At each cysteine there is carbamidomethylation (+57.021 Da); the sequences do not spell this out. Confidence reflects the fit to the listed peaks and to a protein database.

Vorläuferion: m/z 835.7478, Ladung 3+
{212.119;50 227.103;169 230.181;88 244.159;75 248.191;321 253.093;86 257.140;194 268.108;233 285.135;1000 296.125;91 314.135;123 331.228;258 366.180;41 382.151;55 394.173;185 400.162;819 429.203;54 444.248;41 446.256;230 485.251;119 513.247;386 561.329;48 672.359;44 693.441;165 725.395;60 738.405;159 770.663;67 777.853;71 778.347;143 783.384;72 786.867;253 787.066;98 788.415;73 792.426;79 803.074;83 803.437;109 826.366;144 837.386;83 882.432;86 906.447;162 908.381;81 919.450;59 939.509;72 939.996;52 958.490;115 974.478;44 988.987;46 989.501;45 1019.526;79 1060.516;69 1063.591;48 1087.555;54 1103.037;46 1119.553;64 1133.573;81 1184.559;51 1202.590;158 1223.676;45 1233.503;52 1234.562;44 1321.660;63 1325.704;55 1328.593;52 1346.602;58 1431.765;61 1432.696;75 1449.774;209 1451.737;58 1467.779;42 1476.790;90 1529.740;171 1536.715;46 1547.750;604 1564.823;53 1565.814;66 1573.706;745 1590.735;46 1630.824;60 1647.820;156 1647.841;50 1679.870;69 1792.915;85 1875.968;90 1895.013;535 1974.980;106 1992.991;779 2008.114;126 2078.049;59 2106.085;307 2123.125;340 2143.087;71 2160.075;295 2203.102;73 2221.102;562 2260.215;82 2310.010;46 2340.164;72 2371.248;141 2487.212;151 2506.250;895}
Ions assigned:
mz,ion
227.103,internal PE
230.181,y2-H2O
248.191,y2
253.093,internal HD
257.140,a2
285.135,b2
296.125,internal PSE-H2O
314.135,internal PSE
331.228,y3-H3PO4
366.180,internal HDL
382.151,b3-H2O
400.162,b3
429.203,y3
446.256,internal PSEK(+4.03)
485.251,a4
513.247,b4
561.329,y4
672.359,y5-H2O
693.441,y6-H3PO4
725.395,y13-H3PO4++
803.074,parent-H3PO4+++
826.366,b7
906.447,y7
958.490,b8
1019.526,y8
1133.573,y9
1223.676,y11-H3PO4
1321.660,y11
1432.696,y12-H2O
1449.774,y13-H3PO4
1529.740,y13-H2O
1547.750,y13
1679.870,y14
1895.013,y17-H3PO4
1974.980,y17-H2O
1992.991,y17
2008.114,y18-H3PO4
2106.085,y18
2123.125,y19-H3PO4
2160.075,b19-H3PO4
2203.102,y19-H2O
2221.102,y19
2260.215,y20-H3PO4
2340.164,y20-H2O
First choice: FHDLPSEK(+4.03)PESTNIDTEK(+4.03)T(+79.97)PK(+4.03) (confidence 99%)
Modifications: a SILAC label on K8, a SILAC label on K18, phosphorylation on T19 and a SILAC label on K21 | Molecular formula: C105H154[2H]12N27O41P | Calculated monoisotopic mass: 2504.2225 Da | Precursor mass error: -0.4 ppm | Protein: Solute carrier family 35 member F5 (SLC35F5, Q8WV83) | Taxon: Homo sapiens | Precursor neutral mass: 2504.222 Da | Order taken from the database: F1-H2, P5-E7, P9-E10, S11-T12, D15-E17, P20-K21

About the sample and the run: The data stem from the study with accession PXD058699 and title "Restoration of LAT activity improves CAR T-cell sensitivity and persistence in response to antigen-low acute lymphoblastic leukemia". The sample was taken from Homo sapiens. Digested with trypsin. The experiment used Q Exactive HF-X as its mass spectrometer. Fragment peaks have been charge-reduced to 1+ wherever their charge could be determined.